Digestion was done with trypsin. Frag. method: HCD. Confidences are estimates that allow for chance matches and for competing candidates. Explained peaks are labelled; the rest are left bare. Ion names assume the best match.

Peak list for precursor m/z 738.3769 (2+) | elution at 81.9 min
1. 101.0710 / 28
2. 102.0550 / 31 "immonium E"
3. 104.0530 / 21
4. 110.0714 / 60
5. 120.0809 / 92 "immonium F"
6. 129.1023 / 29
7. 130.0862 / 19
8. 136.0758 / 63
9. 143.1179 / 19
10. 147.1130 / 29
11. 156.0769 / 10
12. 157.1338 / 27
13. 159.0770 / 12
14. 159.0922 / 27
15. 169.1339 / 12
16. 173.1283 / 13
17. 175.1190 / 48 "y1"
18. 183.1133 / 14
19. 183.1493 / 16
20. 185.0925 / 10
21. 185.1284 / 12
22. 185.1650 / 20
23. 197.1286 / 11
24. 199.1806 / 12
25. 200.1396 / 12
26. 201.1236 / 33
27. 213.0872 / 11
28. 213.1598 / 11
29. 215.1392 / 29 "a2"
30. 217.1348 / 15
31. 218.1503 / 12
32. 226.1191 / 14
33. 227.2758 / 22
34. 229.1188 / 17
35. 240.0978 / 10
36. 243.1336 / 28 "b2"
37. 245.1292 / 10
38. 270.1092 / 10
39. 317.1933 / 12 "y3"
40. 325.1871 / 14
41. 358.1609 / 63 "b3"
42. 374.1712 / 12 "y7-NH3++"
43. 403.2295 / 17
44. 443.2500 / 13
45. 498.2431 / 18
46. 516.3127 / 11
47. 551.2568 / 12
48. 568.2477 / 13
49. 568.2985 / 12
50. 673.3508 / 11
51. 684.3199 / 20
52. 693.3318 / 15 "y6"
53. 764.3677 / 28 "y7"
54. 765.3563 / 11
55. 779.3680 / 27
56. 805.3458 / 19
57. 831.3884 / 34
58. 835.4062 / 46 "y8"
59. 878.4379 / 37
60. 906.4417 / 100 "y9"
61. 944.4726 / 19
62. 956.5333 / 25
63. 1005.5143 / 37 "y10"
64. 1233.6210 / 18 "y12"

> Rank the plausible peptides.
LEDLVAAAFNDAAR
Probability correct: 99%

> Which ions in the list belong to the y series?
y1, y3, y6, y7, y8, y9, y10 and y12.